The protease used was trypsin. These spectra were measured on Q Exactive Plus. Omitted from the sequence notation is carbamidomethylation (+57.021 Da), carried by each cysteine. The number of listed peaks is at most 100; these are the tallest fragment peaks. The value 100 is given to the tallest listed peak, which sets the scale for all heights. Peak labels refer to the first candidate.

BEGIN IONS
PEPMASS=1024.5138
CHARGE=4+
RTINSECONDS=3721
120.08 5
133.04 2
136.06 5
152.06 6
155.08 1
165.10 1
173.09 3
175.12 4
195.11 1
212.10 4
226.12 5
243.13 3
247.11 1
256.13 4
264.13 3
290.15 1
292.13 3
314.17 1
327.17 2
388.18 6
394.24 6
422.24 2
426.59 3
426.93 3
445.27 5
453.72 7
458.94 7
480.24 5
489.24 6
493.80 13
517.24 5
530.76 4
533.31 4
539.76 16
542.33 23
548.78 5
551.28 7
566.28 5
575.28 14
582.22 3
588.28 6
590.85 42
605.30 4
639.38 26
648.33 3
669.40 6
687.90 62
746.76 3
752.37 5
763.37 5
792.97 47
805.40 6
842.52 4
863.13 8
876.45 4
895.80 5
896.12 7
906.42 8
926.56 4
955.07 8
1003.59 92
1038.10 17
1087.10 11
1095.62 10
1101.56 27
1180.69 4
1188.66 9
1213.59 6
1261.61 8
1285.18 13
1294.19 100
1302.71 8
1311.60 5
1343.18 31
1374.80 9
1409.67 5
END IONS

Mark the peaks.
y1 +R: 175.12
y8²⁺: 445.27
y9²⁺ +P: 493.80
y10²⁺ +P: 542.33
y11 +P: 1180.69
y11²⁺: 590.85
y11³⁺: 394.24
y12²⁺ +P: 639.38
y12³⁺: 426.59
y13 +P: 1374.80
y13²⁺: 687.90
y13³⁺: 458.94
y15²⁺ +PL: 792.97
y16²⁺ +V: 842.52
y18²⁺ +PQ: 955.07
y19²⁺ +P: 1003.59
y19³⁺: 669.40
y20²⁺ +S(+79.97): 1087.10
y25²⁺: 1343.18
y25³⁺: 895.80
b2 +QY: 292.13
b5 +LEA: 605.30
b6 +F: 752.37
b13: 1311.60
y20-H3PO4²⁺: 1038.10
y21-H3PO4²⁺: 1095.62
y23-H3PO4²⁺: 1188.66
y25-H3PO4²⁺: 1294.19
b3-NH3: 388.18
b4-NH3: 517.24
b5-NH3: 588.28
b7-H2O: 805.40
b8-H2O: 906.42
a2: 264.13
int. AT-H2O: 155.08
int. AT: 173.09
int. PP: 195.11
int. PN: 212.10
int. PQ: 226.12
int. LE: 243.13
int. AFA: 290.15
int. LEA: 314.17
int. PPQV: 422.24
imm(F): 120.08
y12³⁺ isotope: 426.93

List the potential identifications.
1) QYLEAFATATASGVPNGEDS(+79.97)PPQVPLPPPPPPPPRPVAR [almost certain]

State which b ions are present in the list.
b2, b5, b6 and b13.

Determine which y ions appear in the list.
y1, y8, y9, y10, y11, y12, y13, y15, y16, y18, y19, y20 and y25.

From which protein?
Zinc finger and BTB domain-containing protein 7B (ZBTB7B, O15156), residues 161 to 199.